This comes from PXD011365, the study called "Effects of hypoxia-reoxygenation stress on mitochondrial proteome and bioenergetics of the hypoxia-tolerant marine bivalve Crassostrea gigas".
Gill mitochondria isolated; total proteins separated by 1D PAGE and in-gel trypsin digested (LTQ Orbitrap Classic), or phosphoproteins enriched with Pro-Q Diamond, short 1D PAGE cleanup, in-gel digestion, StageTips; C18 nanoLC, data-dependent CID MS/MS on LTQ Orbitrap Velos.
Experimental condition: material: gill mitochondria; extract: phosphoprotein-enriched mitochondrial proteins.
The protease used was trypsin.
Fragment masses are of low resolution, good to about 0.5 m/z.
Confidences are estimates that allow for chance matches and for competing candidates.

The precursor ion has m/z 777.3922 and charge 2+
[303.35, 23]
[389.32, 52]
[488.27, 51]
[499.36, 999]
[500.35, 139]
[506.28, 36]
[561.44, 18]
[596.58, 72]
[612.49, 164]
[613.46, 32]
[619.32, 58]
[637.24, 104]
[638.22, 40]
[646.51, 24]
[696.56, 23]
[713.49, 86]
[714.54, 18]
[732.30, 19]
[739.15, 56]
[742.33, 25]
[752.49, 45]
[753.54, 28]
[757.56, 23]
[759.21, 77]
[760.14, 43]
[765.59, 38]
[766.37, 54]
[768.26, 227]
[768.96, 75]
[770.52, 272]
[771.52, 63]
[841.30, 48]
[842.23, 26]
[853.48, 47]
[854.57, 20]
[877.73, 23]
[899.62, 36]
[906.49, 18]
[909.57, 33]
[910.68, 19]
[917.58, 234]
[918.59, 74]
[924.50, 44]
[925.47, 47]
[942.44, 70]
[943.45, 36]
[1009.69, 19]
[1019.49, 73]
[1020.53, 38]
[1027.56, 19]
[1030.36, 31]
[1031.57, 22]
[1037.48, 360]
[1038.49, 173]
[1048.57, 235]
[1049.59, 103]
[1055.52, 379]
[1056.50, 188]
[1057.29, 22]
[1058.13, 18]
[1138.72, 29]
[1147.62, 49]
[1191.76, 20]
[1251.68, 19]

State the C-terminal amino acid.
Residue: arginine (R).

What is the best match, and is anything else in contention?
DFGSVMFGTLPVQR (high, 99%)

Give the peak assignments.
499.36 → y4
1055.52 → b10
1037.48 → b10-H2O
770.52 → y7
1048.57 → y9
917.58 → y8
768.26 → precursor-H2O 2+
1056.50 → b10 iso1
1038.49 → b10-H2O iso1
612.49 → y5
500.35 → y4 iso1
637.24 → b6
1049.59 → y9 iso1
713.49 → y6
918.59 → y8 iso1
942.44 → b9
771.52 → y7 iso1
619.32 → b6-H2O
766.37 → b7-H2O
389.32 → b4-H2O
488.27 → b5-H2O
1147.62 → y10
841.30 → b8
752.49 → y7-H2O
924.50 → b9-H2O
638.22 → b6 iso1
899.62 → y8-H2O
943.45 → b9 iso1
506.28 → b5
613.46 → y5 iso1
842.23 → b8 iso1
646.51 → y12 2+
303.35 → y2
1251.68 → b12
714.54 → y6 iso1